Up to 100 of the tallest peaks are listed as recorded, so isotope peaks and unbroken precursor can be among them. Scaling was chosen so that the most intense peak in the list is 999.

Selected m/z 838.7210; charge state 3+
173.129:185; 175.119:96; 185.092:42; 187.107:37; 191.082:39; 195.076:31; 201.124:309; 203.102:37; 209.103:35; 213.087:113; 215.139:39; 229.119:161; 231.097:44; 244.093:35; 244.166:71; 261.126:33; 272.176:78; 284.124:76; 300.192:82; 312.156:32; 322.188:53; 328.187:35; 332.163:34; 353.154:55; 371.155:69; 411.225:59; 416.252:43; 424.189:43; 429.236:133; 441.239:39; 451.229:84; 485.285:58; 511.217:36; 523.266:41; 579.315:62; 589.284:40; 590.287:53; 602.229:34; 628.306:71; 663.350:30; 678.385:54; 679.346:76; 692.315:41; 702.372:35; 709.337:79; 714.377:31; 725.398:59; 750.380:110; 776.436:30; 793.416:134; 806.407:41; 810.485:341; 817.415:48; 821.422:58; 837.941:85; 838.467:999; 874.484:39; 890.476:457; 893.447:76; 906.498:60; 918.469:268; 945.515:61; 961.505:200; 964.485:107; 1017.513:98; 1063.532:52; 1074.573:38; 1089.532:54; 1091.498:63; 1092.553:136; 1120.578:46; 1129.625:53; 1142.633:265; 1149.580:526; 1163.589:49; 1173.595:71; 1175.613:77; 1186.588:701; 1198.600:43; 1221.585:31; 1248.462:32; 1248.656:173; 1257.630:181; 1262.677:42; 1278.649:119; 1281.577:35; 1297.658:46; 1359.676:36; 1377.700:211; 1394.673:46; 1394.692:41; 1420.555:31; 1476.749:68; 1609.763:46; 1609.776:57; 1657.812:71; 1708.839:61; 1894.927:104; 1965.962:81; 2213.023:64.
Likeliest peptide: ETASC(+57.02)AWVSQHAPGNPAALDEFR
Chance of being right: 99%
Modifications: carbamidomethylation on C5; Elemental formula: C108H160N32O36S; Theoretical neutral mass: 2513.1394 Da; Cleavages seen: 17 of 22; From protein: Phosphotransferase enzyme family protein (SRIMR7_08490, A0ABY3YVW7); Protein's organism: Streptomyces rimosus; Observed mass: 2513.141 Da; Order not shown by the fragments: E1-T2, S4-C5, S9-Q10, G14-N15, L19-D20
Fragment matches: [(1186.588, "y11"), (918.469, "y8"), (1257.630, "y12"), (213.087, "b2-H2O"), (750.380, "y6"), (1894.927, "y17"), (175.119, "y1"), (451.229, "y3"), (1965.962, "y18"), (679.346, "y5"), (284.124, "b3-H2O"), (371.155, "b4-H2O"), (2213.023, "y20"), (1708.839, "y16"), (821.422, "y7"), (1609.776, "y15"), (1089.532, "y10"), (322.188, "y2"), (1394.673, "y13"), (231.097, "b2"), (203.102, "a2"), (602.229, "b6-H2O")]

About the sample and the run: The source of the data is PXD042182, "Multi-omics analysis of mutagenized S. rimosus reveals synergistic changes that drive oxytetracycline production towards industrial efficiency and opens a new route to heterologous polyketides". Species: Streptomyces rimosus subsp. rimosus. Experimental condition: material: cells. Digestion of the proteins employed trypsin. Instrument used: Q Exactive HF. Note that fragments of known charge are reported as if singly charged.